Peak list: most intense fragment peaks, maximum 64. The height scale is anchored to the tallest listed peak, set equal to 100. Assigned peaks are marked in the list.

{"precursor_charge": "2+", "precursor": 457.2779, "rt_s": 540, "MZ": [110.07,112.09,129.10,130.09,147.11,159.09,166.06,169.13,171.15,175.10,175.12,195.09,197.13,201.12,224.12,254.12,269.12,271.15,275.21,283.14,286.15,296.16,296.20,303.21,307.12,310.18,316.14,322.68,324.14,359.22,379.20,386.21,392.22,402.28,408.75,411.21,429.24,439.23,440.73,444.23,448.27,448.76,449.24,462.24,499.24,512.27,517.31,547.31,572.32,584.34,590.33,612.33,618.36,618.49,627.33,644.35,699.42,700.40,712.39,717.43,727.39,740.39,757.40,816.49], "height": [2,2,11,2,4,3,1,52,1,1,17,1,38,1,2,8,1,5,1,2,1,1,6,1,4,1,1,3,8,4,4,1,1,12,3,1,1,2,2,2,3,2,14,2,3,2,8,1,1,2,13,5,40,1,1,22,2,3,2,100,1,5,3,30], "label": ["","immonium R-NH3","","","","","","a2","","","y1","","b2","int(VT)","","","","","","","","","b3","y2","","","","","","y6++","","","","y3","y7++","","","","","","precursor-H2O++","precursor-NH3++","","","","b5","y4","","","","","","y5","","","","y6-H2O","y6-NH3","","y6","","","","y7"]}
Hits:
* PVVTDVKR | confident
Modifications: none
Elemental formula: C40H72N12O12
Precursor mass error: +2.2 ppm
Intensity explained: 67%
Backbone bonds with an ion: 7 of 7
Protein match: Small ribosomal subunit protein uS8 (rpsH, B2UQM4)
Taxon: Akkermansia muciniphila
Stretches of unproven order: none

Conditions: Derived from Akkermansia muciniphila ATCC BAA-835. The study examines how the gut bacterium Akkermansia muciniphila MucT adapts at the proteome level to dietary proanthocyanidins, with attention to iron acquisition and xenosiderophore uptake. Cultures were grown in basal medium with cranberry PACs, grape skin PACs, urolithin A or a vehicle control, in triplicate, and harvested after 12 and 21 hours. Sample conditions: strain: MucT (ATCC BAA-835); material: cells; medium: basal medium; treatment: vehicle control; time: 12 h. The protein sample was treated with trypsin for digestion. Fragmentation by HCD; spectra measured on Orbitrap Exploris 480.